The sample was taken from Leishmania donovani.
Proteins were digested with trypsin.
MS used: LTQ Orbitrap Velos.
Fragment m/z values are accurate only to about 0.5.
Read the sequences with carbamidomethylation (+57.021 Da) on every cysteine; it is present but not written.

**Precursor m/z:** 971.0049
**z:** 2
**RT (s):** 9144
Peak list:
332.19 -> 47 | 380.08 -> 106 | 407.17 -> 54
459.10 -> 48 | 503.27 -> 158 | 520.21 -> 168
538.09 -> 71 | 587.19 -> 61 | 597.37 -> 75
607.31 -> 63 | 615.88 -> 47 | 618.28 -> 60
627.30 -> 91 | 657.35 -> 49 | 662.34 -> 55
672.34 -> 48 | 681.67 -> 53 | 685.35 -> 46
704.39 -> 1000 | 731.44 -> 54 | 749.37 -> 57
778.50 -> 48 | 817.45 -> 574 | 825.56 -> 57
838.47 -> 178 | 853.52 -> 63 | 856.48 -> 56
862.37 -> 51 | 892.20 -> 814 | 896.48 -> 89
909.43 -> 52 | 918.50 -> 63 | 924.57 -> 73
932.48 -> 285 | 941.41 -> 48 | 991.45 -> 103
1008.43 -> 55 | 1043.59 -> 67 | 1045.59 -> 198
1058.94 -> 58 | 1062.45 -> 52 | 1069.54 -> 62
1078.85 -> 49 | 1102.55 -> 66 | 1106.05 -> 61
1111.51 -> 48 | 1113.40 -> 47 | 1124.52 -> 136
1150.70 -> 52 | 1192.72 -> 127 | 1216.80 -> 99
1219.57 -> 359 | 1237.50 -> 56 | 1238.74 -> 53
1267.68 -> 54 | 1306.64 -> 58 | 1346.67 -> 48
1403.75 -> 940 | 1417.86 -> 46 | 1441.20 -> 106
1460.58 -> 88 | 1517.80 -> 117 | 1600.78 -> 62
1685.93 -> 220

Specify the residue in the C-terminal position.
R, that is, arginine.

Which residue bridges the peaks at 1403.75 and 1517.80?
Gap of 114.05 observed, consistent with residue mass 114.04 for asparagine (N).

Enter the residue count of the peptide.
It has 18 residues.

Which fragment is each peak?
mz,ion
704.39,y6
817.45,y7 +I
932.48,y8 +D
1045.59,y9 +I
1192.72,y10 +F
1403.75,y12 +PN
1517.80,y13 +N
1685.93,y15 +PA
892.20,y16++ +P
749.37,b8
896.48,b9 +F
1124.52,b11 +ID
1237.50,b12 +I
520.21,b6-H2O
618.28,b7-NH3
731.44,b8-H2O
991.45,b10-H2O
1219.57,b12-H2O

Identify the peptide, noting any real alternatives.
  GTPPANPNFIDIPVTTMR: 0.99

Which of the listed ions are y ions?
y6, y7, y8, y9, y10, y12, y13, y15 and y16.

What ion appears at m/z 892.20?
The peak at m/z 892.20 is y16++: the last 16 residues (PPANPNFIDIPVTTMR), charge 2+.